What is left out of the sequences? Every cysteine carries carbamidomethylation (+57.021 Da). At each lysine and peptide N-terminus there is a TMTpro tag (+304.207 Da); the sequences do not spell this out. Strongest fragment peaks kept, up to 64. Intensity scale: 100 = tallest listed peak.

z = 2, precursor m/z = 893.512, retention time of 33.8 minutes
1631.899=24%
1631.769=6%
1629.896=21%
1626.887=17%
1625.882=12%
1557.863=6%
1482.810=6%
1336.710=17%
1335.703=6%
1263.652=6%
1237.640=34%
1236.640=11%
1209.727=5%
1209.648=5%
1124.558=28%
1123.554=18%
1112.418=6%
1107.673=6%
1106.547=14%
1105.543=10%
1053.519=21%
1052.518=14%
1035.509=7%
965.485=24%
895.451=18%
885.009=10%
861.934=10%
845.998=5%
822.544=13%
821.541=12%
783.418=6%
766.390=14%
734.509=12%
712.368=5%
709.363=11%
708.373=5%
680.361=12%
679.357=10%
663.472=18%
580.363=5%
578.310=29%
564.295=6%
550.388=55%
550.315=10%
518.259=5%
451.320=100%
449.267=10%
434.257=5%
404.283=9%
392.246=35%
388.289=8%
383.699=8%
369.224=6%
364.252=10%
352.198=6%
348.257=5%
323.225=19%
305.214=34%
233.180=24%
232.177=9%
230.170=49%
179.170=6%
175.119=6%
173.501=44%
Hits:
#1 SGETSQASAIVK: 0.99
Molecular formula: C64[13C]14H134N16[15N]4O26
Calculated mass: 1785.0129 Da
Explained intensity: 44%
Bond coverage: 10 of 11
Observed mass: 1785.009 Da
Peak labels: y1 at 451.320 | y2 at 550.388 | b1 at 392.246 | intact tag at 305.214 | b3 at 578.310 | b7 at 965.485 | y3 at 663.472 | b9 at 1123.554 | b8 at 1052.518 | b5 at 766.390 | y5 at 821.541 | y4 at 734.509 | b10 at 1236.640 | a3 at 550.315 | a1 at 364.252 | b9-H2O at 1105.543 | b2 at 449.267 | b4 at 679.357 | b11 at 1335.703 | y8 at 1107.673

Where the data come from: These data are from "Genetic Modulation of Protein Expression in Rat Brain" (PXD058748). The sample was sourced from Rattus norvegicus. Sample details: material: whole brain. Protein cleavage by trypsin. The fragmentation method was HCD, and the measurements were made on Orbitrap Fusion.